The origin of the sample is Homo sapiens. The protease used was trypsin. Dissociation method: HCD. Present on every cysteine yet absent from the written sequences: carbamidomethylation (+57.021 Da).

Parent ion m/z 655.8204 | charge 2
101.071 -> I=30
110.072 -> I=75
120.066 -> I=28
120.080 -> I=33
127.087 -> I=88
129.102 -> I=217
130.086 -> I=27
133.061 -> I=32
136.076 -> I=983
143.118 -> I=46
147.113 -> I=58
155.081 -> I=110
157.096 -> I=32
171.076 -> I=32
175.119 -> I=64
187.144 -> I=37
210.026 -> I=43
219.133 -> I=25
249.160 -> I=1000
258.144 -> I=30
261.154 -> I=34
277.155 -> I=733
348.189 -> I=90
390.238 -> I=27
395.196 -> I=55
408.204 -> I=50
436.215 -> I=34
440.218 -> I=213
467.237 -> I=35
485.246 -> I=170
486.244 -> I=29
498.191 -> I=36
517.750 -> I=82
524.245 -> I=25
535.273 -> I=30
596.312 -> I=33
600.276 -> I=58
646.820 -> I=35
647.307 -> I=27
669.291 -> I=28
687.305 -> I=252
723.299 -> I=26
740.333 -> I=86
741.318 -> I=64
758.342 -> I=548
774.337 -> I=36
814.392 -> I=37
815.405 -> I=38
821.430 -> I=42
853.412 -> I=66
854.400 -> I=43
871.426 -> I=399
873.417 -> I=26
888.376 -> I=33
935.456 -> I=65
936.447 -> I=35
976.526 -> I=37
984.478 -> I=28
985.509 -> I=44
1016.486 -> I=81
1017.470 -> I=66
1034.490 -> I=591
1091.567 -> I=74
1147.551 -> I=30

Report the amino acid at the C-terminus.
Lysine [K].

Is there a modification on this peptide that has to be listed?
Yes, this peptide carries deamidation on N7.

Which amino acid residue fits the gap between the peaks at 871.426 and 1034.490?
Subtraction gives 163.064, which matches the residue mass of tyrosine (Y) (163.063).

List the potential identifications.
YLYLASN[Deamidated]HSNK (99%)

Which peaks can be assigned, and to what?
110.07 Imm-H, 129.10 y(1)-H2O, 130.09 y(1)-NH3, 136.08 Imm-Y, 147.11 y(1), 249.16 a(2), 261.15 y(2), 277.16 b(2), 348.19 y(3), 390.24 LYL internal, 436.22 y(8)^2+, 440.22 b(3), 467.24 y(4)-H2O, 485.25 y(4), 517.75 y(9)^2+, 600.28 y(5), 646.82 precursor-H2O^2+, 647.31 precursor-NH3^2+, 669.29 y(6)-H2O, 687.31 y(6), 740.33 y(7)-H2O, 741.32 y(7)-NH3, 758.34 y(7), 853.41 y(8)-H2O, 854.40 y(8)-NH3, 871.43 y(8), 1016.49 y(9)-H2O, 1017.47 y(9)-NH3, 1034.49 y(9)

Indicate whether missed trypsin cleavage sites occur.
No site was missed.